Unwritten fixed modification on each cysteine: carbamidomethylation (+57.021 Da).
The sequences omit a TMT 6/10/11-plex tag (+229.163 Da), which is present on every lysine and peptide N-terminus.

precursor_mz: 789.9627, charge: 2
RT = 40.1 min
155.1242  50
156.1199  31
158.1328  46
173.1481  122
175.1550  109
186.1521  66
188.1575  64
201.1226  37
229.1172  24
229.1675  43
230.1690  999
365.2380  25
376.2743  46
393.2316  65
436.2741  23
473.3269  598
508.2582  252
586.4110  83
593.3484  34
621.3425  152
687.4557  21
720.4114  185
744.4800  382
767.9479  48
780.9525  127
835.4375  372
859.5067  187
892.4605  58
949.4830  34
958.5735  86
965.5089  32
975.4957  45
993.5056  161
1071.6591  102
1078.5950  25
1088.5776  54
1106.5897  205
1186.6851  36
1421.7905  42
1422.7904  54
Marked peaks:
376.2743: y_1 +K
473.3269: y_2 +P
586.4110: y_3 +I
687.4557: y_4 +T
744.4800: y_5 +G
859.5067: y_6 +D
958.5735: y_7 +V
1071.6591: y_8 +L
1186.6851: y_9 +D
393.2316: b_1 +Y
508.2582: b_2 +D
621.3425: b_3 +L
720.4114: b_4 +V
835.4375: b_5 +D
892.4605: b_6 +G
993.5056: b_7 +T
1106.5897: b_8 +I
975.4957: b_7-H2O
1088.5776: b_8-H2O
365.2380: a_1
593.3484: a_3
965.5089: a_7
1078.5950: a_8
780.9525: prec-H2O++
201.1226: internal-DL-CO
229.1172: internal-DL
230.1690: intact tag
Top candidate: YDLVDGTIPK
Estimated probability: 0.99
PTMs: only the fixed ones | Elemental formula: C67[13C]8H121N13[15N]2O21 | Calculated monoisotopic mass: 1577.9071 Da | Precursor mass error: +2.4 ppm | Bond coverage: 9 of 9 | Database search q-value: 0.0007 | Measured neutral mass: 1577.911 Da | Order not shown by the fragments: none

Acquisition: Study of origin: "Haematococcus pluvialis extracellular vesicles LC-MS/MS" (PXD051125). The study profiles the proteins of extracellular vesicles isolated from the culture medium of the microalga Haematococcus pluvialis at three growth stages (green vegetative motile, green nonmotile, red nonmotile cyst), grown under high light and sodium acetate stress. Two biological replicates per stage were TMT-labelled, pooled, and fractionated by HPLC before LC-MS/MS. EVs isolated from culture medium; proteins extracted with an exosome protein kit, reduced with DTT, alkylated with iodoacetamide, trypsin digested, C18 desalted, TMT labelled, HPLC fractionated, LC-MS/MS, MaxQuant. The sample: organism: Haematococcus pluvialis; material: extracellular vesicles from culture medium; treatment: high light (350 µmol/m2/s) and sodium acetate (45 mM) stress; extract: exosome protein extraction kit, tryptic peptides; method: TMT labelling, HPLC fractionation, LC-MS/MS. Digestion protease: trypsin.